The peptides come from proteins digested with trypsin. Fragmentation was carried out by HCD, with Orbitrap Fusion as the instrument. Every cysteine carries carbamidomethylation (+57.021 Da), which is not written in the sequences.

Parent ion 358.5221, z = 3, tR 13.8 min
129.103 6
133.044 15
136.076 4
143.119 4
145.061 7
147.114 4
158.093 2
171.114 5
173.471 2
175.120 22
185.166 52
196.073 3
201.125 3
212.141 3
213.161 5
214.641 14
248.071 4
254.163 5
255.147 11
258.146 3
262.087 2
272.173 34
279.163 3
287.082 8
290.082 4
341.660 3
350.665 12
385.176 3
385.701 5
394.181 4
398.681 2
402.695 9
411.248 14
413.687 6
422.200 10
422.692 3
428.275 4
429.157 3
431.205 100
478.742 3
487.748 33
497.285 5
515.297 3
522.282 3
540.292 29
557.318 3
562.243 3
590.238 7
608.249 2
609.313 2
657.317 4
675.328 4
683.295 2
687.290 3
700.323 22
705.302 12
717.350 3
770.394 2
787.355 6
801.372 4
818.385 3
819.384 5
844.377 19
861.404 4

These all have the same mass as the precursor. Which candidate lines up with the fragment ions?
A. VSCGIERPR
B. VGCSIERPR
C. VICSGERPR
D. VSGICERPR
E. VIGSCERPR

Selected: E, VIGSCERPR.

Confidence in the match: 99%
Annotation: 133.044 -> imm. C(cam) | 143.119 -> internal IG-CO | 145.061 -> internal GS | 158.093 -> y1-NH3+ | 171.114 -> internal IG | 175.120 -> y1+ | 185.166 -> a2+ | 213.161 -> b2+ | 214.641 -> y3++ | 248.071 -> internal SC | 254.163 -> y2-H2O+ | 255.147 -> y2-NH3+ | 258.146 -> internal IGS | 262.087 -> internal CE-CO | 272.173 -> y2+ | 279.163 -> y4++ | 290.082 -> internal CE | 350.665 -> y5-NH3++ | 394.181 -> y6-NH3++ | 402.695 -> y6++ | 411.248 -> y3-NH3+ | 422.200 -> y7-H2O++ | 422.692 -> y7-NH3++ | 428.275 -> y3+ | 431.205 -> y7++ | 478.742 -> y8-H2O++ | 487.748 -> y8++ | 540.292 -> y4-NH3+ | 557.318 -> y4+ | 700.323 -> y5-NH3+ | 717.350 -> y5+ | 787.355 -> y6-NH3+ | 844.377 -> y7-NH3+ | 861.404 -> y7+